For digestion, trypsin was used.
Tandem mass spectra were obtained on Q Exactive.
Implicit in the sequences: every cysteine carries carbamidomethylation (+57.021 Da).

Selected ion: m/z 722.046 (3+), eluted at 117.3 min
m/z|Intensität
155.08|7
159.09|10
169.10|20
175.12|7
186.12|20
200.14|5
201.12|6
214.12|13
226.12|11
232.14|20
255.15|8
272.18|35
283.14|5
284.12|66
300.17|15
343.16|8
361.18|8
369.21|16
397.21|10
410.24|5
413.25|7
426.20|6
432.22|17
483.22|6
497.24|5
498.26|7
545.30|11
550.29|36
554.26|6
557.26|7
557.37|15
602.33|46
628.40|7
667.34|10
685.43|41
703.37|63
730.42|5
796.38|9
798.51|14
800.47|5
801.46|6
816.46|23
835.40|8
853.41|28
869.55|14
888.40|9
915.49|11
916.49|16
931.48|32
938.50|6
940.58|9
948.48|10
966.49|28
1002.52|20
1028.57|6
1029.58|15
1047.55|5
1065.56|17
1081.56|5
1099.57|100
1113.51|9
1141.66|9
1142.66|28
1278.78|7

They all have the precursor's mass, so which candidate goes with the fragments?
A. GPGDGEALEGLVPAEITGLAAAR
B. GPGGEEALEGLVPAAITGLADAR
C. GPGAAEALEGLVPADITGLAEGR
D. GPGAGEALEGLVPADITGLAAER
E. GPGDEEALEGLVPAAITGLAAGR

C, that is, GPGAAEALEGLVPADITGLAEGR. Looking at matched b and y ions, we get 2 for A, 8 for B, 21 for C, 3 for D and 3 for E.

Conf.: 99%
Peak labels: y1 (175.12), y2 (232.14), y3 (361.18), y4 (432.22), y5 (545.30), y6 (602.33), y7 (703.37), y8 (816.46), y9 (931.48), y10 (1002.52), y11 (1099.57), y11(2+) (550.29), b2 (155.08), b4 (283.14), b6 (483.22), b7 (554.26), b8 (667.34), b9 (796.38), b10 (853.41), b11 (966.49), b12 (1065.56), y11-H2O (1081.56), b10-H2O (835.40), b11-H2O (948.48), b12-H2O (1047.55), a11 (938.50), PA internal (169.10), PGA internal (226.12), PAD internal (284.12), PADI internal (397.21), PGAAE internal (426.20), PGAAEA internal (497.24), PADIT internal (498.26)
Further peaks fit a co-eluting peptide: NVETESDLPGALAALGAPSILK (3+, m/z 722.73): b2 (214.12), b3 (343.16), y5 (557.37), y6 (628.40), y7 (685.43), y8 (798.51), y9 (869.55), b8 (888.40), y10 (940.58), b11 (1113.51), y14 (1278.78)